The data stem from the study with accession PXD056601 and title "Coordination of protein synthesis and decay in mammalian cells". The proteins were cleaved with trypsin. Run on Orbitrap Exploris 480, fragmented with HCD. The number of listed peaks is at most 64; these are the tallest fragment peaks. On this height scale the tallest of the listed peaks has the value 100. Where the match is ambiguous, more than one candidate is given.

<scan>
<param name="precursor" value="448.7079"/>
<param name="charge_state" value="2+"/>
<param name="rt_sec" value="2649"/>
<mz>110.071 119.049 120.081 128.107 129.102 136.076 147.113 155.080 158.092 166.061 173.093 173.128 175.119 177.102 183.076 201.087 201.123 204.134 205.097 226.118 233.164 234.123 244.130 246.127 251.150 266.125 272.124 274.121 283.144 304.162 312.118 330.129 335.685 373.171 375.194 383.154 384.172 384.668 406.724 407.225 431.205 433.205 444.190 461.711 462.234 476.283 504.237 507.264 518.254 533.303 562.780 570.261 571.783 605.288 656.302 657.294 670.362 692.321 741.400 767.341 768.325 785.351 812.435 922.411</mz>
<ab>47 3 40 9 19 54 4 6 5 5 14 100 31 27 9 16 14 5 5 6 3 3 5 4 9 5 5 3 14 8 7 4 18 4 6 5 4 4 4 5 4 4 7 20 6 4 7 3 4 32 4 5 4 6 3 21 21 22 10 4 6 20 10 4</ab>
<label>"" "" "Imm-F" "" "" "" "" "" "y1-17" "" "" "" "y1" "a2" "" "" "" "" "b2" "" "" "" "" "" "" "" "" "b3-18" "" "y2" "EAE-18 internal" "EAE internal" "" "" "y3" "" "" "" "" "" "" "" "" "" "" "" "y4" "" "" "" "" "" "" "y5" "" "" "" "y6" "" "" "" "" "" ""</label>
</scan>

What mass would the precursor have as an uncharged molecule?
895.401 Da = 2 × (m/z − 1.00728).

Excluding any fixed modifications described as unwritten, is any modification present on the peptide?
The answer is no.

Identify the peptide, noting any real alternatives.
GFSTEAER, secure, 99%
Likely co-fragmented peptide: YFLHQSHEER, 3+, precursor 449.21. Ions: 433.21 y3, 570.26 y4, 657.29 y5, 785.35 y6, 922.41 y7